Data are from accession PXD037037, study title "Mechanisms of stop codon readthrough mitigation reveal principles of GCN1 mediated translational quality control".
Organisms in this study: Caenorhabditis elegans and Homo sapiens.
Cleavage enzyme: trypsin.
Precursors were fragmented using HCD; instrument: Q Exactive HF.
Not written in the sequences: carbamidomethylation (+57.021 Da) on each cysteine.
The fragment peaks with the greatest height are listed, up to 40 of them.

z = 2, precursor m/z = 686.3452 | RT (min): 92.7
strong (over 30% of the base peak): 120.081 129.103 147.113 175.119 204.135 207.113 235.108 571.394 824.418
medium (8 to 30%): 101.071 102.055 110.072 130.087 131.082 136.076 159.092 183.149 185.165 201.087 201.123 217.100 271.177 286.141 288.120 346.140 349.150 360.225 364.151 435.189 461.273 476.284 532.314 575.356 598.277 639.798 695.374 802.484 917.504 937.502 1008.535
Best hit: FSEAIEYATGVGK (almost certain, 99%)
PTMs: none; Formula: C62H94N14O21; Share of listed intensity explained: 66%; Bonds covered: 10 of 12; Protein: DnaJ homolog dnj-2 (dnj-2, Q17433); Protein positions: 152-164
Fragment annotation: 120.08 -> imm. F, 207.11 -> a2, 824.42 -> y8, 204.14 -> y2, 147.11 -> y1, 129.10 -> y1-H2O, 235.11 -> b2, 136.08 -> imm. Y, 346.14 -> b3-H2O, 217.10 -> b2-H2O, 288.12 -> internal SEA, 461.27 -> y5, 695.37 -> y7, 102.06 -> imm. E, 435.19 -> b4, 130.09 -> y1-NH3, 937.50 -> y9, 532.31 -> y6, 364.15 -> b3, 360.23 -> y4, 201.09 -> internal EA, 1008.54 -> y10